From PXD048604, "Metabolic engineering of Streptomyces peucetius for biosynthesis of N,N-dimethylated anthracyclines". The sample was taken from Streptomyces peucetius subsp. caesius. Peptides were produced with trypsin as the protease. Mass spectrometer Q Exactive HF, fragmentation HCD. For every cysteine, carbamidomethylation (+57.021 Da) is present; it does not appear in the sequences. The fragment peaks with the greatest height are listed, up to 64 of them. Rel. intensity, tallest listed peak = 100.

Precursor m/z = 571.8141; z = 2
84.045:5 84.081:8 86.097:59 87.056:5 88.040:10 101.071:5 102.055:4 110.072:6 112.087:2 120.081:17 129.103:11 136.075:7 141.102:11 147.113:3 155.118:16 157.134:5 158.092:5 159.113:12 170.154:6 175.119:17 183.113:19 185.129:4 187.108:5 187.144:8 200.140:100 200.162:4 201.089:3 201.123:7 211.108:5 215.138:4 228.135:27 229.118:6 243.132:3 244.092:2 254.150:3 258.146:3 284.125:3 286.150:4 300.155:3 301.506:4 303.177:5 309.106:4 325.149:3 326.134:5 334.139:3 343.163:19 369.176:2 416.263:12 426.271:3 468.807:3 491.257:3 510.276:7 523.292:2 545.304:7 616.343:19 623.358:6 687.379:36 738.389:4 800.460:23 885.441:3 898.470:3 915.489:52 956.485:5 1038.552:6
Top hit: NIDLAAELGAR
Match confidence: secure
Chemical formula: C48H83N15O17
Calculated mass: 1141.6091 Da
Mass error: +3.9 ppm
Share of listed intensity explained: 69%
Bonds covered: 8 of 10
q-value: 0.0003
Precursor neutral mass: 1141.614 Da
Order taken from the database: N1-I2, G9-A10
Interpreted peaks: 175.119 -> y1, 303.177 -> y3, 416.263 -> y4, 545.304 -> y5, 616.343 -> y6, 687.379 -> y7, 800.460 -> y8, 915.489 -> y9, 228.135 -> b2, 343.163 -> b3, 158.092 -> y1-NH3, 286.150 -> y3-NH3, 898.470 -> y9-NH3, 211.108 -> b2-NH3, 325.149 -> b3-H2O, 326.134 -> b3-NH3, 87.056 -> a1, 200.140 -> a2, 157.134 -> LA-CO internal, 185.129 -> LA internal, 201.089 -> AE internal, 201.123 -> ID-CO internal, 215.138 -> EL-CO internal, 229.118 -> ID internal, 243.132 -> EL internal, 300.155 -> DLA internal, 84.045 -> imm E-H2O, 86.097 -> imm L/I, 88.040 -> imm D, 102.055 -> imm E, 112.087 -> imm R-NH3